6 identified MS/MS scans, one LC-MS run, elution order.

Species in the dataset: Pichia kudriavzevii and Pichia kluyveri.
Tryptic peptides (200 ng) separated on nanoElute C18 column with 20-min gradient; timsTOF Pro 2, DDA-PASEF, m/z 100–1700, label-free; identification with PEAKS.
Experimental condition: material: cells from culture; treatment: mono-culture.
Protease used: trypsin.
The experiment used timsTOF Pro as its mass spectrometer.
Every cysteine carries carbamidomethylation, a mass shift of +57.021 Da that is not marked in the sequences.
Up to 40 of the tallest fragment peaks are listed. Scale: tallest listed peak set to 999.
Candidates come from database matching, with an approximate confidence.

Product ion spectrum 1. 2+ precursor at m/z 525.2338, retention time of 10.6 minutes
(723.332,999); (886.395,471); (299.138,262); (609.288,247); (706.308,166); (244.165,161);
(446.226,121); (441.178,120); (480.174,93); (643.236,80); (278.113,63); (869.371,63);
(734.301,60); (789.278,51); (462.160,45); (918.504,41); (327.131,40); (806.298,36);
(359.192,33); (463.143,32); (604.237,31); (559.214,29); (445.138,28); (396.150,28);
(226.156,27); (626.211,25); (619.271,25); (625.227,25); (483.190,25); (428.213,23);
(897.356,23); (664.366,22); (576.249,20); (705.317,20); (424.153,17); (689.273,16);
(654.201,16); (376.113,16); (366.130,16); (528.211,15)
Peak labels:
ion	m/z
y6	723.332
y7	886.395
a2	299.138
y5	609.288
y6-17	706.308
y2	244.165
y4	446.226
b3	441.178
int NYSD	480.174
int YN	278.113
y7-17	869.371
b6-17	789.278
b2	327.131
b6	806.298
y3	359.192
b4	604.237
y2-18	226.156
y4-18	428.213
a4	576.249
y6-18	705.317
b3-17	424.153
int YSD	366.130
int YNYS	528.211
Match: YYNYSDPK - near certain
Protein's organism: Pichia kluyveri

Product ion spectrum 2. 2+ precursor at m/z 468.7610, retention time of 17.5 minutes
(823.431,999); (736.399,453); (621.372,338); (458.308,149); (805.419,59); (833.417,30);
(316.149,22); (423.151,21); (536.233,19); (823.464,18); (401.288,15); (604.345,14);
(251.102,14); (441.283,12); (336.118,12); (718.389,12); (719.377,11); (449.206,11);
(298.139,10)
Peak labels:
ion	m/z
y7	823.431
y6	736.399
y5	621.372
y4	458.308
y7-18	805.419
b3	316.149
int SDYG	423.151
b5	536.233
y3	401.288
y5-17	604.345
y4-17	441.283
int DYG	336.118
y6-18	718.389
y6-17	719.377
int DYGL	449.206
b3-18	298.139
Match: ISDYGLIR - near certain
Protein's organism: Pichia kluyveri

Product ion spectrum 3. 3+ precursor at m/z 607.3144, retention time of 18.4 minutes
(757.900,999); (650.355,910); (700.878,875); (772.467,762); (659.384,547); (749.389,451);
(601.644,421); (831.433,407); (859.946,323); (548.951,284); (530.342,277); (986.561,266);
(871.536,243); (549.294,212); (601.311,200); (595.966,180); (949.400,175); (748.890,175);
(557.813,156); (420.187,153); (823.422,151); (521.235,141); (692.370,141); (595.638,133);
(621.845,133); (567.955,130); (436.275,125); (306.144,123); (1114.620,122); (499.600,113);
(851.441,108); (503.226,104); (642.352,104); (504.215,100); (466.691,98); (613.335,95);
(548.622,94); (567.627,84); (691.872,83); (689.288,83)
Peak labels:
ion	m/z
y13^2+	757.900
y11^2+	650.355
y12^2+	700.878
y6	772.467
y5	659.384
y13-17^2+	749.389
parent-17^3+	601.644
y14^2+	831.433
y15^2+	859.946
y4	530.342
y8	986.561
y7	871.536
parent-18^3+	601.311
b9	949.400
y13-18^2+	748.890
y9^2+	557.813
b4	420.187
b5	521.235
y12-17^2+	692.370
y10^2+	621.845
y7^2+	436.275
b3	306.144
y9	1114.620
b5-18	503.226
y5-17	642.352
y10-17^2+	613.335
y12-18^2+	691.872
b7-17	689.288
Match: TGFNTGQQDVLENLKR - near certain
Protein's organism: Pichia kluyveri

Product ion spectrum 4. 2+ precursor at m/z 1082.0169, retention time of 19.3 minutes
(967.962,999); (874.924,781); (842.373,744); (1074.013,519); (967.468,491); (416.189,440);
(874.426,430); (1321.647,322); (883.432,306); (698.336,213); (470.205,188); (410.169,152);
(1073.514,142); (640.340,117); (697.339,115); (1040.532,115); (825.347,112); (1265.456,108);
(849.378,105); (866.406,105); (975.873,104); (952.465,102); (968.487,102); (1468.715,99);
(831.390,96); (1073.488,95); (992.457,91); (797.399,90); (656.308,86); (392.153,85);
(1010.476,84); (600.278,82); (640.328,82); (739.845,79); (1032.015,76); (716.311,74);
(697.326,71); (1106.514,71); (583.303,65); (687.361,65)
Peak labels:
ion	m/z
y18^2+ 13C	967.962
y17^2+ 13C	874.924
b7	842.373
y18^2+	967.468
b3	416.189
y17^2+	874.426
y13	1321.647
y8	883.432
y3	470.205
parent-17^2+	1073.514
y6	697.339
b7-17	825.347
y8-17	866.406
b9-18	992.457
b9	1010.476
b5	600.278
b10-18	1106.514
Match: TQWPSNQPANGVSVGGLYCK - very likely
Protein's organism: Pichia kluyveri

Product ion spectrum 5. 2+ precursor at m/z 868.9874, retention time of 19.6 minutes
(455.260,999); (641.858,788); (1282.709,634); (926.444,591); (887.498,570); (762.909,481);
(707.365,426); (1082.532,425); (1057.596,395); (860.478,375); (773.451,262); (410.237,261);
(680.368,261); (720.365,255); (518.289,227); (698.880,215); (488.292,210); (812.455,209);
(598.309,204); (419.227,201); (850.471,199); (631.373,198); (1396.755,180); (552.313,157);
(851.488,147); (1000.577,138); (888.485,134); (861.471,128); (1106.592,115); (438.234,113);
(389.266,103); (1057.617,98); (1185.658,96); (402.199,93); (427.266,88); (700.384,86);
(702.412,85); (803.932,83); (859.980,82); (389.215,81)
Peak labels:
ion	m/z
b5	455.260
y13^2+	641.858
y13	1282.709
y9	887.498
y16^2+	762.909
y11	1057.596
parent-17^2+	860.478
y8	773.451
b7	680.368
b8-17	720.365
y5	518.289
y14^2+	698.880
y4	419.227
b9	850.471
y6	631.373
y14	1396.755
b6	552.313
y10	1000.577
b12	1106.592
b5-17	438.234
y12	1185.658
y4-17	402.199
a5	427.266
y7	702.412
y17-17^2+	803.932
parent-18^2+	859.980
Match: IVGANPQGINAALVNASK - near certain
Protein's organism: Pichia kluyveri

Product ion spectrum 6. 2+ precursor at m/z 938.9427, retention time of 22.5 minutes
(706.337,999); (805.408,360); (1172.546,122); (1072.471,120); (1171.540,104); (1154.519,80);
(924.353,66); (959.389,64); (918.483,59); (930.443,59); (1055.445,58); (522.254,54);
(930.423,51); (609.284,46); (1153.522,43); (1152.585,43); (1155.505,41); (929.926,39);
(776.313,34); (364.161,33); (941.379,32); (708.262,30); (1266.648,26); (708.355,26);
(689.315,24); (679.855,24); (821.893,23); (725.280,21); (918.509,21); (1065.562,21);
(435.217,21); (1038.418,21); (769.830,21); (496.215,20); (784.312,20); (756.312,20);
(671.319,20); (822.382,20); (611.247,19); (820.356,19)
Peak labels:
ion	m/z
y7	706.337
y8	805.408
b10 13C	1172.546
b9	1072.471
b10	1171.540
b10-17	1154.519
b8	959.389
y9	918.483
b9-17	1055.445
y5	522.254
parent-17^2+	930.423
y6	609.284
b10-18	1153.522
y11	1152.585
parent-18^2+	929.926
b3-18	364.161
b8-18	941.379
b6-17	708.262
y12	1266.648
y7-17	689.315
y15^2+	821.893
b6	725.280
y10	1065.562
y4	435.217
b4	496.215
b5	611.247
Match: FSFNDNSFIVPSSSSNK - near certain
Protein's organism: Pichia kluyveri